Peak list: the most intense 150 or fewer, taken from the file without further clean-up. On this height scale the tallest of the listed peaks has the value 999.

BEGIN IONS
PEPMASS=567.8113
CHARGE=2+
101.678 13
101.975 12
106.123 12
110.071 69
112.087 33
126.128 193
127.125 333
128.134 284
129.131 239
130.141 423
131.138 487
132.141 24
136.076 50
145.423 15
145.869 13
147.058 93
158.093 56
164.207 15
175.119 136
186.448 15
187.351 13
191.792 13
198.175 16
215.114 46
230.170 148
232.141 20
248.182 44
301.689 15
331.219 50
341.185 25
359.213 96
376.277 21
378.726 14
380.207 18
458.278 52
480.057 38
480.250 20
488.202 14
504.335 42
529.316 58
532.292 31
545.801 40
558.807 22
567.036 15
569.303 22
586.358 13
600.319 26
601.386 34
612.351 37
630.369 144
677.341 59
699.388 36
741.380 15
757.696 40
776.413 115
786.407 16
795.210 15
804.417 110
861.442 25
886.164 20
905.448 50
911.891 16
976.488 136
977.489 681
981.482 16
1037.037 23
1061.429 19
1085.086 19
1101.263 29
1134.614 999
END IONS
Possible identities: {"[+229.1629]-EVATC[+71.0371]VGR": "99%"}
Modified residues: a TMT 6/10/11-plex tag on the N-terminus and propionamide on C5; Chemical formula: C44[13C]4H84N13[15N]O15S; Calculated monoisotopic mass: 1133.6066 Da; Mass error: +1.3 ppm; Share of listed intensity explained: 68%; Backbone bonds with an ion: 7 of 7; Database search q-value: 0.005; Protein's organism: Mus musculus; Residues the ladder does not order: none
Assignments: y1 +R (175.12); y2 +G (232.14); y6 (677.34); y7 +V (776.41); b1 +[+229.1629]-E (359.21); b2 +V (458.28); b3 +A (529.32); b4 +T (630.37); b5 +C[+71.0371] (804.42); y1-NH3 (158.09); y2-NH3 (215.11); b4-H2O (612.35); b5-H2O (786.41); a1 (331.22); precursor-H2O²⁺ (558.81); precursor (1134.61); imm. R-NH3 (112.09); cleaved tag (230.17); reporter ion (126.13); reporter ion (127.13); reporter ion (128.13); reporter ion (129.13); reporter ion (130.14); reporter ion (131.14); reporter ion iso1 (132.14)

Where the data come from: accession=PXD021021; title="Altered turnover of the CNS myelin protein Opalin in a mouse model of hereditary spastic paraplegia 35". The material is from Mus musculus. Protein cleavage by trypsin. The instrument in this experiment was LTQ Orbitrap Velos. Processing: isotope clusters collapsed and converted to charge 1; other peaks left as measured.